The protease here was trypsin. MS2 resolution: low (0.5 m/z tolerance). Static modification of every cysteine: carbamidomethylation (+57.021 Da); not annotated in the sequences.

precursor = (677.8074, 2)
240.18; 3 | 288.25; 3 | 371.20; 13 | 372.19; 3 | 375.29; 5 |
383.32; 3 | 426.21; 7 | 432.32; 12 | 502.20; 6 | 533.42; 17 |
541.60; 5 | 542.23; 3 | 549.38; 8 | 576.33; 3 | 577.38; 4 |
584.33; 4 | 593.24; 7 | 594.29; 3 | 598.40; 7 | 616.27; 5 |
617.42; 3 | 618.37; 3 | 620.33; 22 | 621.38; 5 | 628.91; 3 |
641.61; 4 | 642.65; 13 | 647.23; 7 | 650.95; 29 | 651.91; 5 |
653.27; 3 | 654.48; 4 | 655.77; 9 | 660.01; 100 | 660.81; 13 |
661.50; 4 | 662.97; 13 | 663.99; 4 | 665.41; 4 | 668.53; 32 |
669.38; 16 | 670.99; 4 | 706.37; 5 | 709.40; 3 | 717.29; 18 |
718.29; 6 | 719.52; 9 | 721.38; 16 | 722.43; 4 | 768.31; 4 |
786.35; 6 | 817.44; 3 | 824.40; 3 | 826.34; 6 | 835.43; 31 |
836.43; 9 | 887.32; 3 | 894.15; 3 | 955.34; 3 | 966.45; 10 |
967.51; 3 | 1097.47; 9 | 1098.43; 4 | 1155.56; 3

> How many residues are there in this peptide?
Peptide length = 12 residues.

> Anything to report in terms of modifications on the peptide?
No, nothing to report.

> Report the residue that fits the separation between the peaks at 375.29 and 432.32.
gap=57.03; residue=glycine (G); residue mass=57.02

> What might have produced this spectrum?
1) EQMMNTSTGSLR [0.99]

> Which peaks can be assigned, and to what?
240.18 [b2-H2O]; 288.25 [y2]; 371.20 [b3-H2O]; 375.29 [y3]; 432.32 [y4]; 502.20 [b4-H2O]; 533.42 [y5]; 549.38 [y10++]; 616.27 [b5-H2O]; 620.33 [y6]; 621.38 [y6 isotope]; 668.53 [prec-H2O++]; 717.29 [b6-H2O]; 721.38 [y7]; 722.43 [y7 isotope]; 817.44 [y8-H2O]; 835.43 [y8]; 836.43 [y8 isotope]; 966.45 [y9]; 967.51 [y9 isotope]; 1097.47 [y10]; 1098.43 [y10 isotope]

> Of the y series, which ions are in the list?
y2, y3, y4, y5, y6, y7, y8, y9 and y10.

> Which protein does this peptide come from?
Disks large-like protein 1 (A0A8W8IR75), residues 529 to 540; number of other genes with the same peptide: 3.

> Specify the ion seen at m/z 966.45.
m/z 966.45 corresponds to y9, i.e. the last 9 residues (MNTSTGSLR), charge 1+.